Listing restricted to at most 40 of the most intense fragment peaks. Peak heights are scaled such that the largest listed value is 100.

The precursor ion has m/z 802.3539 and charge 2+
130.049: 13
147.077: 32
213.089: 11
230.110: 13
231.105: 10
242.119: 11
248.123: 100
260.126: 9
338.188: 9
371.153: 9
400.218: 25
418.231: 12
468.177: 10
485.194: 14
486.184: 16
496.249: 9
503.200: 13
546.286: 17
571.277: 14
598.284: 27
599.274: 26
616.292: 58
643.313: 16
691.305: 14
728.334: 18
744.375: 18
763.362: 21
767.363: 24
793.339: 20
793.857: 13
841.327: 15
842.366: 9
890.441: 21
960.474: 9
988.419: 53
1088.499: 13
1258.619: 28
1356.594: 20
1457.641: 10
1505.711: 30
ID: SATENIFGS[Phospho]AQGLTQ
Confidence in the match: high
Precursor error: +0.4 ppm; Backbone bonds with an ion: 8 of 14; Cleavage: one end was not made by the enzyme; Order not fixed by the main ion series: S1-T3, E4-N5, G8-A10, G12-L13
Annotation:
y1-NH3	130.049
y1	147.077
y2-H2O	230.110
y2	248.123
b3	260.126
b4-H2O	371.153
y4-H2O	400.218
y4	418.231
b5-H2O	485.194
b5-NH3	486.184
b5	503.200
y5	546.286
b6-H2O	598.284
b6-NH3	599.274
b6	616.292
b7	763.362
p-H2O++	793.339
y9-H3PO4	890.441
y9	988.419
b11-H3PO4	1088.499
b13-H3PO4	1258.619
b13	1356.594
b14	1457.641

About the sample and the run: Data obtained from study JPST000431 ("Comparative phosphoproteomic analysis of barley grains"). Experimental condition: organism: Hordeum vulgare; material: seed embryo; extract: phosphopeptide enrichment (HAMMOC). The proteins were cleaved with trypsin. Measured on TripleTOF 5600.